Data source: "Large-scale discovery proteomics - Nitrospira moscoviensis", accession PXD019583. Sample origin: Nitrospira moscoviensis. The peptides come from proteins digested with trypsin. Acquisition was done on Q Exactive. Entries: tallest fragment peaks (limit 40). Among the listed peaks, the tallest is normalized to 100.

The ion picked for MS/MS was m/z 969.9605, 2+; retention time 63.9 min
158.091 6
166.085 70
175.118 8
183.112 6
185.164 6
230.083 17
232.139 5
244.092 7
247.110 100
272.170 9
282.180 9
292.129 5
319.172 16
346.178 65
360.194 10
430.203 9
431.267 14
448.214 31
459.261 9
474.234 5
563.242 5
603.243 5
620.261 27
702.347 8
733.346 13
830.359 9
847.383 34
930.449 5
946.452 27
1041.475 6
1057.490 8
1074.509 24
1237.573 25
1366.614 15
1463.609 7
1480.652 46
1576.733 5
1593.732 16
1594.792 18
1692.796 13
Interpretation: VM(ox)VINEYQVNLGDESGR (secure)
Modifications: oxidation on M2 | Precursor mass error: -4.6 ppm | Intensity explained: 81% | Bond coverage: 15 of 16 | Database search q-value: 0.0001 | Protein's organism: Nitrospira moscoviensis | Precursor neutral mass: 1937.906 Da
Peak assignments:
* 247.110 = b2
* 346.178 = b3
* 1480.652 = y13
* 847.383 = y8
* 448.214 = y4
* 620.261 = y6
* 946.452 = y9
* 1237.573 = y11
* 1074.509 = y10
* 319.172 = y3
* 1593.732 = y14
* 1366.614 = y12
* 431.267 = a4
* 733.346 = y7
* 1692.796 = y15
* 360.194 = internal M(ox)VI
* 459.261 = b4
* 430.203 = y4-H2O
* 282.180 = b3-CH4SO
* 830.359 = y8-NH3
* 702.347 = b6
* 175.118 = y1
* 1057.490 = y10-NH3
* 244.092 = internal NE
* 183.112 = b2-CH4SO
* 158.091 = y1-NH3
* 232.139 = y2
* 563.242 = y5
* 1576.733 = y14-NH3
* 292.129 = internal YQ
* 603.243 = y6-NH3
* 474.234 = internal M(ox)VIN